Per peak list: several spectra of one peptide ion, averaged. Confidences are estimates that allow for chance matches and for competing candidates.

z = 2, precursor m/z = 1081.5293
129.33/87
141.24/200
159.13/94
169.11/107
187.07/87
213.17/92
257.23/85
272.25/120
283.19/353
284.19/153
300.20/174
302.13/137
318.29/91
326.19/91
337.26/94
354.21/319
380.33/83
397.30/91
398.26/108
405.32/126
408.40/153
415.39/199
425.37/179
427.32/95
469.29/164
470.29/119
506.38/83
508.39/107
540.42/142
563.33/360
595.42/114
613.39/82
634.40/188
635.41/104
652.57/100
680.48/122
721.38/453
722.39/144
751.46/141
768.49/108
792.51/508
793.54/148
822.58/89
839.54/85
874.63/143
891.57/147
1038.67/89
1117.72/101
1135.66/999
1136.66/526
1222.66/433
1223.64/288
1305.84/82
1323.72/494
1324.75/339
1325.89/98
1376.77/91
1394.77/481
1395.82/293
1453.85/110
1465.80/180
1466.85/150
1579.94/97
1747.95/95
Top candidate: LWDPANAATSPFVASAGTSGNK [0.98]
Elemental formula: C95H144N26O32
Calculated monoisotopic mass: 2161.0440 Da
Matched intensity: 70%
Backbone bonds with an ion: 17 of 21
Annotation:
159.13 → imm(W)
272.25 → a2
300.20 → b2
318.29 → y3
397.30 → b3-H2O
398.26 → b3-NH3
405.32 → y4
415.39 → b3
506.38 → y5
563.33 → y6
634.40 → y7
680.48 → b6-NH3
721.38 → y8
722.39 → y8 isotope
751.46 → b7-NH3
768.49 → b7
792.51 → y9
793.54 → y9 isotope
822.58 → b8-NH3
839.54 → b8
874.63 → y19++
891.57 → y10
1038.67 → y11
1117.72 → y12-H2O
1135.66 → y12
1136.66 → y12 isotope
1222.66 → y13
1223.64 → y13 isotope
1323.72 → y14
1324.75 → y14 isotope
1376.77 → y15-H2O
1394.77 → y15
1395.82 → y15 isotope
1465.80 → y16
1466.85 → y16 isotope
1579.94 → y17
1747.95 → y19

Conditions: The sample was prepared from Zea mays. Acquired with HCD fragmentation. Expect fragment mass errors of up to 0.5 m/z.